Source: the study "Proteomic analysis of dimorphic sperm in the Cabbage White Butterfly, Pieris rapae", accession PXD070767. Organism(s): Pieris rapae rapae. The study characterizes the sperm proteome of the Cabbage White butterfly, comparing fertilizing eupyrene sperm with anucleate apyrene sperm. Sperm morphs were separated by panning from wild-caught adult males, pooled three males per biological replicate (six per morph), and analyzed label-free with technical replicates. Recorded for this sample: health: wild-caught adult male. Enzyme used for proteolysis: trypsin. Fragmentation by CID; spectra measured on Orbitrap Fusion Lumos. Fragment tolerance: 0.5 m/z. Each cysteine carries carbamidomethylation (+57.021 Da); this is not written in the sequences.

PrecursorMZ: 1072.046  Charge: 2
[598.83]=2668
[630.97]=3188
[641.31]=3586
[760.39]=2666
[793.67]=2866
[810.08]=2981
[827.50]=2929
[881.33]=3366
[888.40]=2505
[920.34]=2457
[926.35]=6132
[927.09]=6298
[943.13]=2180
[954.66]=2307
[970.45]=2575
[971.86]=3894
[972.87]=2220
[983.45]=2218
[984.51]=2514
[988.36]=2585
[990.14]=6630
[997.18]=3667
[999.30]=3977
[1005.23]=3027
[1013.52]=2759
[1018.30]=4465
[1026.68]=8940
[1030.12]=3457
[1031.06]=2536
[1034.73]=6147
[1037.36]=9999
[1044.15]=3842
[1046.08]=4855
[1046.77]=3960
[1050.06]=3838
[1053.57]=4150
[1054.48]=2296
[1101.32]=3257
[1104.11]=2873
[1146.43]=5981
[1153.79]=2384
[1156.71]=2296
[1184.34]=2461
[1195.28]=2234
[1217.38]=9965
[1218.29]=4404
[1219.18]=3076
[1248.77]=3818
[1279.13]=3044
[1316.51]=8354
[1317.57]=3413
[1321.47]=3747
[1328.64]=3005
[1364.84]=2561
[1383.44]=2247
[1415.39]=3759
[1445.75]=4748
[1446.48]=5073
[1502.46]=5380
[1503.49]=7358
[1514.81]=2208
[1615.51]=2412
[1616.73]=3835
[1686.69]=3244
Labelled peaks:
760.39,y6
1018.30,y8 +EE
1146.43,y9 +Q
1217.38,y10 +A
1316.51,y11 +V
1445.75,y12 +E
1502.46,y13 +G
1615.51,y14 +L
1686.69,y15 +A
971.86,y17++ +QQ
641.31,b6
827.50,b8 +GE
926.35,b9 +V
1383.44,b13
810.08,b8-NH3
1218.29,y10 iso1
1317.57,y11 iso1
Best hit: TVQQALGEVAQEEELETLR
Certainty: 0.99
PTMs: none
Calculated monoisotopic mass: 2142.0804 Da
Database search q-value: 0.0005
Residues whose order the peaks leave open: T1-V2, E14-R19